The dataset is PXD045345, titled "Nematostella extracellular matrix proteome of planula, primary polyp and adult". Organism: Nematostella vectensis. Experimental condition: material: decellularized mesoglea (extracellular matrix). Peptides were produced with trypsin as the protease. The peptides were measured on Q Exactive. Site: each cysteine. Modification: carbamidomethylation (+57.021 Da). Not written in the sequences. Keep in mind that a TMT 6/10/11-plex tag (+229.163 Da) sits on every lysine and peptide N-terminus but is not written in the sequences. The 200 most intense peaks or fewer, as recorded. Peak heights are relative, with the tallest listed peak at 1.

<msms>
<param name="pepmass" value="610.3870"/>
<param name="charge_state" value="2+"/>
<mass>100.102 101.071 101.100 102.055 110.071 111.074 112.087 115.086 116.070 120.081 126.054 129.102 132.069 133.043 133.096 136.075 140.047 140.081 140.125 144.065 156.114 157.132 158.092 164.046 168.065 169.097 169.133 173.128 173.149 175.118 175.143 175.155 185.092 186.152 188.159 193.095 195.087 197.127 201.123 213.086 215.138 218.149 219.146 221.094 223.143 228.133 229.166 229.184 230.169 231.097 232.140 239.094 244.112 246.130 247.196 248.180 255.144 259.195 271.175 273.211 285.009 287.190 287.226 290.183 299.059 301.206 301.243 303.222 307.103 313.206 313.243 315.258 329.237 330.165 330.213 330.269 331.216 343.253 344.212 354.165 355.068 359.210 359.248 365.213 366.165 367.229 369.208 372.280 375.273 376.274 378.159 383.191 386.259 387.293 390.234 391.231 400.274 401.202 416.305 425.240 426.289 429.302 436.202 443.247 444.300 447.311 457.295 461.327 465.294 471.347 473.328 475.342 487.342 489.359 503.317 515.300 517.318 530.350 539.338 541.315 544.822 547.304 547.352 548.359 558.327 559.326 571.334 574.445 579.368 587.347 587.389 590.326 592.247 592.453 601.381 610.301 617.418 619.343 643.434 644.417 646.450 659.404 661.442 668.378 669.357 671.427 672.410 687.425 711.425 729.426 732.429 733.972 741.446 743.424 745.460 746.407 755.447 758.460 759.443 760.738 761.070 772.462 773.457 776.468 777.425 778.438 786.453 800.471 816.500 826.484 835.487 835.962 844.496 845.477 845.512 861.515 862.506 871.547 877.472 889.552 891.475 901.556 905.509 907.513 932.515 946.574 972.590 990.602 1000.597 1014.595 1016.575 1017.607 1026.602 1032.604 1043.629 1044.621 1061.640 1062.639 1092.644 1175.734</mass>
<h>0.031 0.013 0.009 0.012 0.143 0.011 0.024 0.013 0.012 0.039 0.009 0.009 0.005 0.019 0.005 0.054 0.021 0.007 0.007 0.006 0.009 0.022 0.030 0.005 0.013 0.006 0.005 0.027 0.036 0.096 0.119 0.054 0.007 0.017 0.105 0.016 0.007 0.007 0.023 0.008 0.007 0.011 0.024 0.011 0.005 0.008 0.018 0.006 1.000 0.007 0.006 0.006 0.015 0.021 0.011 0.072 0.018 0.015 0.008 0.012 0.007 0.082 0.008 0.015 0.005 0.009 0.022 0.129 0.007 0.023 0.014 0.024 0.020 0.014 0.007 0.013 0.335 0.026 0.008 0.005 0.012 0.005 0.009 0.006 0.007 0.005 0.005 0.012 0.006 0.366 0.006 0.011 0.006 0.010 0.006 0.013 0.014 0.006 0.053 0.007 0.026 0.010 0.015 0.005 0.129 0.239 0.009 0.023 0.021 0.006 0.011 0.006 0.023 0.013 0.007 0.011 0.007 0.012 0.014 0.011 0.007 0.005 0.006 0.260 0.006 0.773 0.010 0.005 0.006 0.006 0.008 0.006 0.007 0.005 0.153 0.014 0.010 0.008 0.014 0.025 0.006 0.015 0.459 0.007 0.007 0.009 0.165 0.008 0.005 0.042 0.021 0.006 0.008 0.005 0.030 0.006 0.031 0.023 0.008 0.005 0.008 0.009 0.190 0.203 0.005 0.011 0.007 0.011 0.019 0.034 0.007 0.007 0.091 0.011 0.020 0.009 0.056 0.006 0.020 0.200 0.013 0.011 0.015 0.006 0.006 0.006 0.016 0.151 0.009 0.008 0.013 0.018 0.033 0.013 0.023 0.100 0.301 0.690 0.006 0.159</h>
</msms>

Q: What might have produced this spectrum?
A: TLDLTAK
How sure: secure

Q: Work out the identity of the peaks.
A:
m/z 197.127: internal LT-H2O
m/z 215.138: internal LT
m/z 230.169: tag ion
m/z 303.222: a1
m/z 330.165: internal DLT
m/z 331.216: b1
m/z 359.248: y1-NH3
m/z 376.274: y1
m/z 401.202: internal DLTA
m/z 416.305: a2
m/z 426.289: b2-H2O
m/z 429.302: y2-H2O
m/z 443.247: internal LDLT
m/z 444.300: b2
m/z 447.311: y2
m/z 530.350: y3-H2O
m/z 541.315: b3-H2O
m/z 548.359: y3
m/z 559.326: b3
m/z 601.381: parent-H2O++
m/z 643.434: y4-H2O
m/z 644.417: y4-NH3
m/z 661.442: y4
m/z 672.410: b4
m/z 745.460: a5
m/z 755.447: b5-H2O
m/z 758.460: y5-H2O
m/z 759.443: y5-NH3
m/z 773.457: b5
m/z 776.468: y5
m/z 816.500: a6
m/z 826.484: b6-H2O
m/z 844.496: b6
m/z 871.547: y6-H2O
m/z 889.552: y6

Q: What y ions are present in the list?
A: y1, y2, y3, y4, y5 and y6.

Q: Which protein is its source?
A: Aminopeptidase NAALADL1 (NEMVEDRAFT_v1g204601, A7RZU2), residues 119 to 125.

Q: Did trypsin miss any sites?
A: There are none.

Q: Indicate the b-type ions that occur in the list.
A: b1, b2, b3, b4, b5 and b6.